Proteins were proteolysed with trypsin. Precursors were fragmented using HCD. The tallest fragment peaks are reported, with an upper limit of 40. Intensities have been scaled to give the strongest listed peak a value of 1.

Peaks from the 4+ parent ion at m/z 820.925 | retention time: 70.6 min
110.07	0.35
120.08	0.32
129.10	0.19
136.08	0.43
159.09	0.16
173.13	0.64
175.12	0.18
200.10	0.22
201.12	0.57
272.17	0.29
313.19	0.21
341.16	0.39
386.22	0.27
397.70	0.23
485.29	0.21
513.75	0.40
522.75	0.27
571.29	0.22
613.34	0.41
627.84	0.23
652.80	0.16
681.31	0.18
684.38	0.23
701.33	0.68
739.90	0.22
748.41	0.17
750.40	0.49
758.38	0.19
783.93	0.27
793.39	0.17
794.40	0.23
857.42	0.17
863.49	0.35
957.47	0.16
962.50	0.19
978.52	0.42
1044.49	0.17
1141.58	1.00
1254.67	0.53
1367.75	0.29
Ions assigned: {"175.12": "y_1+ +R", "272.17": "y_2+ +P", "386.22": "y_3+ +N", "485.29": "y_4+ +V", "613.34": "y_5+ +Q", "750.40": "y_6+ +H", "863.49": "y_7+ +L", "978.52": "y_8+ +D", "1141.58": "y_9+ +Y", "571.29": "y_9++", "1254.67": "y_10+ +I", "627.84": "y_10++", "1367.75": "y_11+ +L", "684.38": "y_11++", "748.41": "y_12++ +Q", "783.93": "y_13++ +A", "962.50": "y_16++ +EDL", "201.12": "b_2+ +IS", "957.47": "b_17++", "739.90": "y_12-NH3++", "173.13": "a_2+", "200.10": "int AQ", "313.19": "int LAQ", "681.31": "int PPPHHD", "110.07": "imm(H)", "136.08": "imm(Y)"}
Rank 1: ISPPPHHDIYSIEDLAQLIYDLHQVNPR
Reliability: strong, 95%
Modified residues: none
Bond coverage: 15 of 27
Precursor neutral mass: 3279.671 Da
Specificity: one end was not made by the enzyme
Residues the ladder does not order: I1-S2, P3-I12, E13-L15